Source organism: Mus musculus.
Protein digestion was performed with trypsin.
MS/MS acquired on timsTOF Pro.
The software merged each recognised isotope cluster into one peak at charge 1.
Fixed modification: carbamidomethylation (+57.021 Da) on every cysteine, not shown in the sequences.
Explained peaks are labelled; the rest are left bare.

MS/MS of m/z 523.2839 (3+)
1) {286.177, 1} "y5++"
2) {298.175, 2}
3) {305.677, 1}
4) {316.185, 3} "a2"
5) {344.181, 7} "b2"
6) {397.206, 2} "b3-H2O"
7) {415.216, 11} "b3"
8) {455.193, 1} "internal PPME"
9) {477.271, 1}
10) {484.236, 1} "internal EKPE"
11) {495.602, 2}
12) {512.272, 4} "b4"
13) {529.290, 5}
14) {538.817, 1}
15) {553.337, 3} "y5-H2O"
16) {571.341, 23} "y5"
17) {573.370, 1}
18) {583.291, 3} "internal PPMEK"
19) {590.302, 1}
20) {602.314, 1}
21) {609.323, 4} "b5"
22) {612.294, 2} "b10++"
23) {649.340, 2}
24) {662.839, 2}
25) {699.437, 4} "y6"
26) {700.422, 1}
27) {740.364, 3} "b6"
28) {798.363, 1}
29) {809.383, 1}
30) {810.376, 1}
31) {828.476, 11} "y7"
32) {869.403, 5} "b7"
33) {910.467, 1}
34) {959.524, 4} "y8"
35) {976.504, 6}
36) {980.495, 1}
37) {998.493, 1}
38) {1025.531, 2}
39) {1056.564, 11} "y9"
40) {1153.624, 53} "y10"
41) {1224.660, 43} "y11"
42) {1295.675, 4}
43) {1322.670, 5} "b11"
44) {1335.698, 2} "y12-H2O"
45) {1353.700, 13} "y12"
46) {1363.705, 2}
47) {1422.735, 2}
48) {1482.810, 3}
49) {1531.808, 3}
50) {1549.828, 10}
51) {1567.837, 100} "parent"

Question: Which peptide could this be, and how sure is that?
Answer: {"K(+86.04)EAPPMEKPEVVK": "very likely, 90%"}